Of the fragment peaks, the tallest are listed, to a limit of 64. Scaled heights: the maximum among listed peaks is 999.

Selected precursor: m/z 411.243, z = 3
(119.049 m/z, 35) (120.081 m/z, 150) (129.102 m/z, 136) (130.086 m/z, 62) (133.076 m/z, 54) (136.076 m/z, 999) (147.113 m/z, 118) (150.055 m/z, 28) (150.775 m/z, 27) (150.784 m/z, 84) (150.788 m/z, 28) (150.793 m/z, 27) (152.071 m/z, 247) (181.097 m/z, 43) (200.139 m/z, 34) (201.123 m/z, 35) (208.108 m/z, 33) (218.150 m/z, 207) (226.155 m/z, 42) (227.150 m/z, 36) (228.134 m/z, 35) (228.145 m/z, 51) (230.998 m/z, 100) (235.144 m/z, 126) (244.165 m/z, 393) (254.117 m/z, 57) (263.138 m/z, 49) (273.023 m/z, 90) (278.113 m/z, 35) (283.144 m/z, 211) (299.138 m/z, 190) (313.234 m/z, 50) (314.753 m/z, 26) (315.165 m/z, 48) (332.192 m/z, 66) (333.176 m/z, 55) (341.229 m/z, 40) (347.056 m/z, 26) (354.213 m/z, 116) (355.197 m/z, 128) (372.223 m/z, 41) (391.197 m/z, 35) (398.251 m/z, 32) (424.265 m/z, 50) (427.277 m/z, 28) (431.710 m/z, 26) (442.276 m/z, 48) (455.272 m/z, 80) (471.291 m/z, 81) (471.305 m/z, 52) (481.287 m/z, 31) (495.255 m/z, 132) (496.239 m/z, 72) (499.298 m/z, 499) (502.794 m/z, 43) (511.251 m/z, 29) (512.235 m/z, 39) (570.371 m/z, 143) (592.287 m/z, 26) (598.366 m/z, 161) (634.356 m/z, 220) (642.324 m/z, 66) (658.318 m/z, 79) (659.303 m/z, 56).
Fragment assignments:
147.113: y_1 +K
244.165: y_2 +P
372.223: y_3 +Q
471.291: y_4 +V
634.356: y_5 +Y
502.794: y_9²⁺
228.145: b_2 +RA
341.229: b_3 +I
442.276: b_4 +T
499.298: b_5 +G
598.366: b_6 +V
129.102: y_1-H2O
130.086: y_1-NH3
226.155: y_2-H2O
354.213: y_3-H2O
355.197: y_3-NH3
424.265: b_4-H2O
481.287: b_5-H2O
313.234: a_3
471.305: a_5
570.371: a_6
200.139: int VQ-CO
228.134: int VQ
235.144: int VY-CO
263.138: int VY
391.197: int YVQ
136.076: immonium Y
Matches:
* RAITGVYVQPK (almost certain, 99%)
Modified residues: none; Calculated mass: 1230.7085 Da; Cleavages seen: 9 of 10; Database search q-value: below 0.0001; Measured neutral mass: 1230.707 Da

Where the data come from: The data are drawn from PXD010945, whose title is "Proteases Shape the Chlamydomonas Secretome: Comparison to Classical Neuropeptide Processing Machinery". Sampled organism(s): Chlamydomonas reinhardtii. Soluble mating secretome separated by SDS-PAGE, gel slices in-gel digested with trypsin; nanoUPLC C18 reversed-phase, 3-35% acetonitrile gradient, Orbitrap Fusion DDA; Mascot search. Sample details: material: soluble secretome of mating gametes; extract: SDS-PAGE gel slice, tryptic digest. Proteolysis: trypsin. Tandem mass spectra were obtained on Orbitrap Fusion.